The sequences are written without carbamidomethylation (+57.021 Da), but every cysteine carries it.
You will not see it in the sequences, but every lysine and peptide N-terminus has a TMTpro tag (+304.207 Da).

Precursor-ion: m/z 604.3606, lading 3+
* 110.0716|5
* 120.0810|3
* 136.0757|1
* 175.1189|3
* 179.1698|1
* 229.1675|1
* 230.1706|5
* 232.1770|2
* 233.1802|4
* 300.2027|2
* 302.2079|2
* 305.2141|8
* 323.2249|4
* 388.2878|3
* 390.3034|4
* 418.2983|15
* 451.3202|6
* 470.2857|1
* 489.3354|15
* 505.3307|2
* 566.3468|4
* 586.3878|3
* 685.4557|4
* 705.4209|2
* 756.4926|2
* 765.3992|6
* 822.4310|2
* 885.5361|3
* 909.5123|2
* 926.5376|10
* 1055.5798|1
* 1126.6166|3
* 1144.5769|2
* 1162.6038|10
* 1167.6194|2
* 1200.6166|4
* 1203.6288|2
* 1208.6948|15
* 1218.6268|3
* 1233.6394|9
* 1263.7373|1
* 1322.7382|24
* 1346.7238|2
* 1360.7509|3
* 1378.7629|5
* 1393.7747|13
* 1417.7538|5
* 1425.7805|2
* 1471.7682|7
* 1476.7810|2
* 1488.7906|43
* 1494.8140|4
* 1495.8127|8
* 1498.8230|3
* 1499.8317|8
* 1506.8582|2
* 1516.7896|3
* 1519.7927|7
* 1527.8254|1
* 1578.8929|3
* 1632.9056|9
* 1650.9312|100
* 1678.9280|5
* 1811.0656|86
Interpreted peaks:
ion	m/z
imm(F)	120.08
whole tag	305.21
a1	390.30
b1	418.30
y1	451.32
b2	489.34
y2	566.35
b3	586.39
b4	685.46
y3-NH3	705.42
b5	756.49
b6	885.54
y5-NH3	909.51
y5	926.54
y6	1055.58
y7	1126.62
y9	1322.74
b10	1360.75
y10	1393.77
precursor	1811.07
Call: LAPVAEGFRDK - 0.99
Modifications: only the fixed ones | Chemical formula: C70[13C]14H137N17[15N]4O22 | Theoretical neutral mass: 1810.0598 Da | Mass error: +0.1 ppm | Cleavages seen: 8 of 10 | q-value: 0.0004 | Protein match: Apolipoprotein A-I (APOA1, A0A9F3QWE1) | Precursor neutral mass: 1810.060 Da | Residues the ladder does not order: G7-R9

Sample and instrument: Sample origin: Python bivittatus. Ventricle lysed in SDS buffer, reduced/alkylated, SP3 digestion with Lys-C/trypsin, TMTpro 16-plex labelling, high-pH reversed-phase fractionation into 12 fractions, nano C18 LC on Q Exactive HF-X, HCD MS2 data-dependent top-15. The sample: material: heart ventricle tissue; mixed: pooled feeding timepoints (TMT multiplex). The peptides come from proteins digested with trypsin. Recorded on Q Exactive HF-X. Fragment peaks have been charge-reduced to 1+ wherever their charge could be determined.